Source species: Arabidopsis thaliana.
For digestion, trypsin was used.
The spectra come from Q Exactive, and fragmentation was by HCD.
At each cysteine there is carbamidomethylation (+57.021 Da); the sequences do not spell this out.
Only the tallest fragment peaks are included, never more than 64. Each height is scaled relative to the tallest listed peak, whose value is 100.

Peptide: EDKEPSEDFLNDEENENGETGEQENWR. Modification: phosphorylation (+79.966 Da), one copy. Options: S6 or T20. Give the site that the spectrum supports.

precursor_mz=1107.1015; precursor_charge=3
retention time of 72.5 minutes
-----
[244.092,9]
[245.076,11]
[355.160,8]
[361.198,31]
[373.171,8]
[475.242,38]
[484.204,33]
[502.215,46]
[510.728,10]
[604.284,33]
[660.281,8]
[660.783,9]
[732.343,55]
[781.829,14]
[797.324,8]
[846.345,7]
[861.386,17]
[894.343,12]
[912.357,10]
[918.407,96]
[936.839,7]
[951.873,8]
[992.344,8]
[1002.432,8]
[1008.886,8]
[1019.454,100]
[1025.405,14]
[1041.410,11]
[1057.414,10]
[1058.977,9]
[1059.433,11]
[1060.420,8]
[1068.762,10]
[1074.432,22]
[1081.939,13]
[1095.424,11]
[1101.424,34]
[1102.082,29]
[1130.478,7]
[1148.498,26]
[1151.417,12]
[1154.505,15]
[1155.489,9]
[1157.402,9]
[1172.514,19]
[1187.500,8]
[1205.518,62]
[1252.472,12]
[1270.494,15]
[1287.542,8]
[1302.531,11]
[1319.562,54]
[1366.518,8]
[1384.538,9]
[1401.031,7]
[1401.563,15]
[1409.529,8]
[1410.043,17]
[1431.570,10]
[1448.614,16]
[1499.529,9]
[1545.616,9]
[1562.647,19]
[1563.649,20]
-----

When tested against y8 at 1019.454, y10 at 1205.518 and y11 at 1319.562, the placement at S6 holds and the placement at T20 does not. The site is S6: EDKEPS[+79.9663]EDFLNDEENENGETGEQENWR.

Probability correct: 99%
Identified fragments: 361.198 is y2 +WR, 475.242 is y3 +N, 604.284 is y4 +E, 732.343 is y5 +Q, 861.386 is y6 +E, 918.407 is y7 +G, 1019.454 is y8 +T, 1148.498 is y9 +E, 1205.518 is y10 +G, 1319.562 is y11 +N, 660.281 is y11^2, 1448.614 is y12 +E, 1562.647 is y13 +N, 781.829 is y13^2, 846.345 is y14^2 +E, 1025.405 is y17^2 +NDE, 1081.939 is y18^2 +L, 1155.489 is y19^2 +F, 1409.529 is y23^2, 245.076 is b2 +ED, 373.171 is b3 +K, 502.215 is b4 +E, 1157.402 is b9, 1270.494 is b10 +L, 1384.538 is b11 +N, 1002.432 is y8-17, 1130.478 is y9-18, 1187.500 is y10-18, 1302.531 is y11-17, 1431.570 is y12-17, 1545.616 is y13-17, 1401.031 is y23-17^2, 355.160 is b3-18, 484.204 is b4-18, 797.324 is b7-98, 912.357 is b8-98, 1059.433 is b9-98, 1172.514 is b10-98, 1252.472 is b10-18, 1366.518 is b11-18, 951.873 is b16-98^2, 1074.432 is prec-98^3, 1101.424 is prec-17^3, 244.092 is internal EN, 660.783 is y11^2 13C, 1563.649 is y13 13C